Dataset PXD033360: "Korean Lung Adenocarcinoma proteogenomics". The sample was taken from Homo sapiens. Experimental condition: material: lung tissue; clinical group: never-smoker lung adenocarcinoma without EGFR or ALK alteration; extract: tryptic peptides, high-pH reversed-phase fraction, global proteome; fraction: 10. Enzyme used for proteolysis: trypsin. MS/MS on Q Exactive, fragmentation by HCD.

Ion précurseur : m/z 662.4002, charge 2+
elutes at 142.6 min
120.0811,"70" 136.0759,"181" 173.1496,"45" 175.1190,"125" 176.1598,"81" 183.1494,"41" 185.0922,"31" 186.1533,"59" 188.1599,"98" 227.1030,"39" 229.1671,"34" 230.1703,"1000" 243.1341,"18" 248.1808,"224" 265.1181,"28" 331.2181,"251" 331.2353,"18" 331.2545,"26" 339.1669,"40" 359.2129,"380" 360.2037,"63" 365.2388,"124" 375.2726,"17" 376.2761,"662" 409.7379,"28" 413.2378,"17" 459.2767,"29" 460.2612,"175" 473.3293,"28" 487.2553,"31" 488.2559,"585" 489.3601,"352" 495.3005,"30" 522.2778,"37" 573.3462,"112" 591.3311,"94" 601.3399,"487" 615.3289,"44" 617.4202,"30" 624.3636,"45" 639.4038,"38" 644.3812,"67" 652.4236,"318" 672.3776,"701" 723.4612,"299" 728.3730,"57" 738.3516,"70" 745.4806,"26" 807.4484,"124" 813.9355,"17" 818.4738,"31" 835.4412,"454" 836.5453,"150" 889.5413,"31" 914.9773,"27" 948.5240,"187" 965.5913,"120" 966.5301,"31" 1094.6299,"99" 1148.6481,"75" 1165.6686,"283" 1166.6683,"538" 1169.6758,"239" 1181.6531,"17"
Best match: (tmt)-EELAYLK(tmt)
ID confidence: 99%
Alternatives: nothing close
Molecular formula: C56[13C]8H104N10[15N]2O17 | Calculated monoisotopic mass: 1322.7851 Da | Error: +0.5 ppm
Ions assigned:
376.28 y1
489.36 y2
652.42 y3
723.46 y4
836.55 y5
965.59 y6
359.21 b1
488.26 b2
601.34 b3
672.38 b4
835.44 b5
948.52 b6
331.22 a1
460.26 a2
573.35 a3
644.38 a4
807.45 a5
243.13 int. EL
136.08 Y immonium
230.17 tag ion